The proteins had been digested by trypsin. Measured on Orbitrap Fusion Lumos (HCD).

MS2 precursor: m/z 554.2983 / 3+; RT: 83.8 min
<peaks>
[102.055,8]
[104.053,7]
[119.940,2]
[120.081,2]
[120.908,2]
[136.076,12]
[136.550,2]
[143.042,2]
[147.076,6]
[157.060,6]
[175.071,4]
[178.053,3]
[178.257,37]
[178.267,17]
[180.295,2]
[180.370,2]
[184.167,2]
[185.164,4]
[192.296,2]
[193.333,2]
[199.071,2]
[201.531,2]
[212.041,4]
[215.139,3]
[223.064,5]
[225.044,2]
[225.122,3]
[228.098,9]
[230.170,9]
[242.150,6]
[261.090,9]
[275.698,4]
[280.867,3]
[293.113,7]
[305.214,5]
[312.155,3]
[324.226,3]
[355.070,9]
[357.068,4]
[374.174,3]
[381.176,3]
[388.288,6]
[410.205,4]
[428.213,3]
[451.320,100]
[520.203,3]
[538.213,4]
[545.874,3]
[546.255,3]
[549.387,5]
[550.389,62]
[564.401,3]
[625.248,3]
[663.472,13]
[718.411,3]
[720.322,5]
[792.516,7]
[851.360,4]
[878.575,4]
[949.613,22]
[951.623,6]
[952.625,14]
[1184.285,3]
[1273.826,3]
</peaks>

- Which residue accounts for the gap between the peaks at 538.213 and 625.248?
  Gap: 87.035 | Match: serine (S) | Residue mass: 87.032

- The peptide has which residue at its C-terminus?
  Lysine, symbol K.

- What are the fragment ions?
  102.055 E immonium; 104.053 M immonium; 136.076 Y immonium; 147.076 a2; 157.060 b2-H2O; 175.071 b2; 228.098 b3-H2O; 261.090 internal ME; 275.698 y2^2+; 293.113 internal YE; 305.214 whole tag; 374.174 internal LME; 451.320 y1; 520.203 b5-H2O; 538.213 b5; 550.389 y2; 625.248 b6; 663.472 y3; 720.322 b7-H2O; 792.516 y4; 851.360 b8-H2O

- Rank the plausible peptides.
  SSAYESLMEIVK[TMTpro] (almost certain)

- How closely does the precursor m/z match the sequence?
  Theoretical m/z 554.2977; mass error +1.0 ppm.

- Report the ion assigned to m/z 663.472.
  The peak at m/z 663.472 is the ion y3, which here means the last 3 residues (IVK), charge 1+.

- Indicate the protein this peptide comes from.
  Importin subunit beta-1 (Kpnb1, P70168), residues 526 to 537.